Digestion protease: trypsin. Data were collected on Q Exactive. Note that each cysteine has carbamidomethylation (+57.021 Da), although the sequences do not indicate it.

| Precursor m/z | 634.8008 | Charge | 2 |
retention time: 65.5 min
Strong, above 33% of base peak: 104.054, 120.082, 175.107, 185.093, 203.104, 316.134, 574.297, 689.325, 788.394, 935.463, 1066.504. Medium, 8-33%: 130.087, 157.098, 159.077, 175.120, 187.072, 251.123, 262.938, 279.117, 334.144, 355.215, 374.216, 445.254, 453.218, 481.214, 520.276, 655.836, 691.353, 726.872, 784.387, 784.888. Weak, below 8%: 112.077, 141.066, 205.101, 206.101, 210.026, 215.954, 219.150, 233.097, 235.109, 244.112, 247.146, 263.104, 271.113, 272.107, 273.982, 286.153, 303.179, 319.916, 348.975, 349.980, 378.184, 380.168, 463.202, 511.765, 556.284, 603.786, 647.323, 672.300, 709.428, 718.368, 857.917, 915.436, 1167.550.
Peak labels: 104.054 [imm(M)], 120.082 [imm(F)], 175.107 [a(2)], 175.120 [y(1)], 185.093 [b(2)-H2O], 203.104 [b(2)], 205.101 [internal-TM-CO], 219.150 [internal-FV-CO], 233.097 [internal-TM], 247.146 [internal-FV], 251.123 [internal-MF-CO], 279.117 [internal-MF], 286.153 [y(2)-NH3], 303.179 [y(2)], 316.134 [b(3)-H2O], 334.144 [b(3)], 374.216 [y(3)], 378.184 [internal-MFV], 380.168 [internal-TMF], 445.254 [y(4)], 453.218 [a(4)], 463.202 [b(4)-H2O], 481.214 [b(4)], 556.284 [y(5)-H2O], 574.297 [y(5)], 672.300 [y(6)-NH3], 689.325 [y(6)], 788.394 [y(7)], 935.463 [y(8)], 1066.504 [y(9)], 1167.550 [y(10)]
Proposed sequence: TTMFVDEAAQR
Probability: 99%
Mods: none | Elemental formula: C53H85N15O19S | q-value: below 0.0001 | Precursor neutral mass: 1267.587 Da | Order not fixed by the main ion series: none